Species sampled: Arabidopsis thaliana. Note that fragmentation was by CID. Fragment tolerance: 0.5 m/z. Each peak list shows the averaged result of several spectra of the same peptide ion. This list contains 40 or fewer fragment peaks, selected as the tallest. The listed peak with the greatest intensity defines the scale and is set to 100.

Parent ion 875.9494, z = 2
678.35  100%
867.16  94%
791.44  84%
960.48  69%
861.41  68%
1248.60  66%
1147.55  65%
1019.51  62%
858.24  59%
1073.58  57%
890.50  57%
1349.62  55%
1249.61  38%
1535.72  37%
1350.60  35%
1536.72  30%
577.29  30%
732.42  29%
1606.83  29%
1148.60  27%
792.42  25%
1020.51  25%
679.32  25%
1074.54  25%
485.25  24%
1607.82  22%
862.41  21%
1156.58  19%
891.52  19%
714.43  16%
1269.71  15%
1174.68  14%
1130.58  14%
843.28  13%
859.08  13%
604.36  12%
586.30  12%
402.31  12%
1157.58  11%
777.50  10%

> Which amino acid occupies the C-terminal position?
Arginine (R)

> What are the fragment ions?
y4 = 577.29; y5 = 678.35; y6 = 791.44; y7 = 890.50; y8 = 1019.51; y9 = 1147.55; y10 = 1248.60; y11 = 1349.62; y12 = 1535.72; b2 = 402.31; b4 = 604.36; b5 = 732.42; b6 = 861.41; b7 = 960.48; b8 = 1073.58; b9 = 1174.68; y9-17 = 1130.58; b3-18 = 485.25; b4-18 = 586.30; b5-18 = 714.43; b9-18 = 1156.58; b10-18 = 1269.71; precursor-18(2+) = 867.16; y5 isotope = 679.32; y6 isotope = 792.42; b6 isotope = 862.41; y7 isotope = 891.52; y8 isotope = 1020.51; b8 isotope = 1074.54; y9 isotope = 1148.60; y10 isotope = 1249.61; y11 isotope = 1350.60; y12 isotope = 1536.72

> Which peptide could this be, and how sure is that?
[+144.1021]-AWTTQEVITLC[+57.0215]ER, 0.99

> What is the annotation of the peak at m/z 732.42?
m/z 732.42 is labelled b5, which refers to the first 5 residues (AWTTQ), charge 1+.

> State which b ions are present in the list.
b2, b4, b5, b6, b7, b8 and b9.

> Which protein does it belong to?
Protein HIGH CHLOROPHYLL FLUORESCENCE PHENOTYPE 244, chloroplastic (HCF244, O65502), residues 285 to 297.